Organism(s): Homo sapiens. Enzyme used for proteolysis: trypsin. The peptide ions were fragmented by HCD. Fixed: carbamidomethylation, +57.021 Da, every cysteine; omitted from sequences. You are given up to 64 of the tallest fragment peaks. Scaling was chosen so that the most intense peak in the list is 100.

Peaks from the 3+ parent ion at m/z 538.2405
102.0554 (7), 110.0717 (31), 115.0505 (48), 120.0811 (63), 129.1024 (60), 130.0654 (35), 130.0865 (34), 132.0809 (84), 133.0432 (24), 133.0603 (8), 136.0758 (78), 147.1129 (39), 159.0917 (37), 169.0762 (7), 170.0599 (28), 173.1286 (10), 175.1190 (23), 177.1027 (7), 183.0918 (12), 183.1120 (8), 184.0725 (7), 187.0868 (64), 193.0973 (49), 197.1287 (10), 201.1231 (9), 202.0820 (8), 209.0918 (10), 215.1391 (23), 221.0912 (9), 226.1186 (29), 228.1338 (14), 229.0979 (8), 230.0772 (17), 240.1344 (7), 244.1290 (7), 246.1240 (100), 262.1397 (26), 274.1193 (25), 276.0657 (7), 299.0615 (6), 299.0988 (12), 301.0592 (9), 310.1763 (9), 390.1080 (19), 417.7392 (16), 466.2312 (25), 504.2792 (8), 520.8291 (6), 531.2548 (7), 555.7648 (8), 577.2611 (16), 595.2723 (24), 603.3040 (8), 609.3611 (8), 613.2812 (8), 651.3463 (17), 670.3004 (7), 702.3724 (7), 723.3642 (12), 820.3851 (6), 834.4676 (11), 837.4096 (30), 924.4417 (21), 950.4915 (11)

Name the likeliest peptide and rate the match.
1. SWNDCLNKEGFDK	almost certain

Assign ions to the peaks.
147.11,y1+
262.14,y2+
466.23,y4+
595.27,y5+
723.36,y6+
837.41,y7+
950.49,y8+
555.76,y9++
613.28,y10++
670.30,y11++
274.12,b2+
129.10,y1-H2O+
130.09,y1-NH3+
244.13,y2-H2O+
577.26,y5-H2O+
820.39,y7-NH3+
246.12,a2+
390.11,int. NDC
102.06,imm(E)
120.08,imm(F)
133.04,imm(C(cam))
159.09,imm(W)